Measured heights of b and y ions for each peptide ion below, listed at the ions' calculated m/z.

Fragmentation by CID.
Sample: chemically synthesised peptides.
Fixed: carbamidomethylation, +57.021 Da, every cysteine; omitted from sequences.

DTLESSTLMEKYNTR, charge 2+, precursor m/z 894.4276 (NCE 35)
* 941.451(999) y7
* 836.914(844) y14++
* 681.368(664) y5
* 1329.647(539) y11
* 810.410(521) y6
* 665.327(509) y11++
* 1054.535(500) y8
* 553.273(443) y4
* 1155.583(395) y9
* 1242.615(369) y10
* 729.848(335) y12++
* 786.390(300) y13++
* 1458.689(189) y12
* 1398.646(124) b12
* 390.210(123) y3
* 847.404(100) b8
* 459.209(79) b4
* 1107.487(71) b10
* 546.241(70) b5
* 621.811(68) y10++
* 978.445(57) b9
* 1512.689(50) b13
* 578.295(48) y9++
* 1613.736(48) b14
* 330.166(38) b3
* 734.320(37) b7
* 633.273(37) b6
* 276.167(27) y2
* 807.372(26) b14++
* 527.771(22) y8++
* 618.295(20) b11++
* 471.229(16) y7++
* 1571.773(16) y13
* 1235.582(14) b11
* 756.848(10) b13++

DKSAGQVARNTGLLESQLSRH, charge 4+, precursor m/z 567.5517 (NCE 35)
* 675.359(999) y19+++
* 649.844(243) b13++
* 512.294(181) y4
* 640.353(154) y5
* 706.386(153) b14++
* 770.908(140) b15++
* 399.210(123) y3
* 727.385(119) y6
* 514.268(99) b10++
* 514.274(99) b15+++
* 623.666(97) b18+++
* 934.995(89) b18++
* 704.710(84) b20+++
* 543.285(78) b16+++
* 622.670(77) y17+++
* 312.178(73) y2
* 856.427(65) y7
* 485.259(64) y8++
* 646.349(58) y18+++
* 878.453(56) b17++
* 364.196(55) y6++
* 593.302(47) b12++
* 244.129(45) b2
* 379.196(37) b8++
* 452.241(36) y12+++
* 686.347(35) b7
* 504.274(35) y13+++
* 428.717(34) y7++
* 978.511(30) b19++
* 457.246(28) b9++
* 603.662(27) y16+++
* 718.058(27) y20+++
* 814.424(27) b16++
* 757.384(27) b8
* 471.260(24) b14+++
* 459.220(23) b5
* 243.133(22) y6+++
* 585.971(22) b17+++
* 402.198(20) b4
* 755.908(20) y13++
* 587.278(20) b6
* 414.226(20) y11+++
* 791.426(18) y14++
* 331.161(18) b3
* 433.565(17) b13+++
* 840.961(17) y15++
* 969.511(17) y8
* 380.544(16) y10+++
* 376.863(15) b11+++
* 933.501(14) y17++
* 286.147(11) y7+++
* 361.537(11) y9+++
* 294.143(11) b6++
* 230.114(11) b5++
* 323.842(11) y8+++
* 1056.561(10) b20++
* 320.680(9) y5++
* 913.485(7) b9
* 570.312(7) y10++
* 343.181(6) b10+++
* 200.109(6) y3++
* 214.122(4) y5+++
* 1298.681(4) b13
* 1082.595(4) y9
* 171.436(4) y4+++
* 305.167(3) b9+++
* 166.084(3) b3++
* 1027.528(2) b10
* 1139.617(2) y10
* 1185.597(1) b12
* 1076.583(1) y20++
* 1012.535(1) y19++
* 1128.576(1) b11

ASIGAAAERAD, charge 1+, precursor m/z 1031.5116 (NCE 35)
* 827.437(999) b9
* 898.474(847) b10
* 361.183(145) y3
* 873.442(94) y9
* 760.358(82) y8
* 703.337(49) y7
* 632.300(48) y6
* 671.336(33) b8
* 561.263(31) y5
* 960.474(29) y10
* 400.219(22) b5
* 471.256(19) b6
* 542.293(17) b7
* 490.226(14) y4
* 329.182(5) b4

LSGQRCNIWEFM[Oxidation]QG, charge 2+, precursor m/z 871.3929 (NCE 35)
* 929.462(999) b8
* 1244.584(690) b10
* 1115.542(689) b9
* 813.324(642) y6
* 833.877(549) b13++
* 1391.652(296) b11
* 769.848(294) b12++
* 498.202(270) y4
* 814.851(238) y13++
* 351.133(143) y3
* 816.378(137) b7
* 1538.688(134) b12
* 771.335(132) y12++
* 627.244(123) y5
* 696.330(69) b11++
* 926.408(63) y7
* 542.305(58) b5
* 702.335(48) b6
* 1356.582(33) y10
* 1200.481(30) y9
* 1040.451(26) y8
* 622.796(10) b10++
* 386.203(9) b4
* 1541.662(4) y12
* 258.145(2) b3
* 465.235(2) b8++
* 558.274(1) b9++
* 1484.641(1) y11
* 1628.694(1) y13

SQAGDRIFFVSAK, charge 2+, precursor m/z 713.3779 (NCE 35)
* 1121.574(999) b10
* 1279.643(540) b12
* 1022.505(409) b9
* 875.437(369) b8
* 305.182(360) y3
* 1208.606(354) b11
* 967.572(297) y8
* 698.387(236) y6
* 551.319(182) y5
* 404.250(163) y4
* 1210.658(133) y11
* 615.284(124) b6
* 605.833(113) y11++
* 728.369(97) b7
* 1139.621(86) y10
* 484.290(80) y8++
* 811.471(72) y7
* 459.183(66) b5
* 218.150(60) y2
* 570.314(57) y10++
* 604.807(54) b11++
* 216.098(53) b2
* 287.135(49) b3
* 511.756(48) b9++
* 561.291(46) b10++
* 640.325(32) b12++
* 1082.599(20) y9
* 438.222(20) b8++
* 406.239(7) y7++
* 344.156(7) b4
* 308.146(5) b6++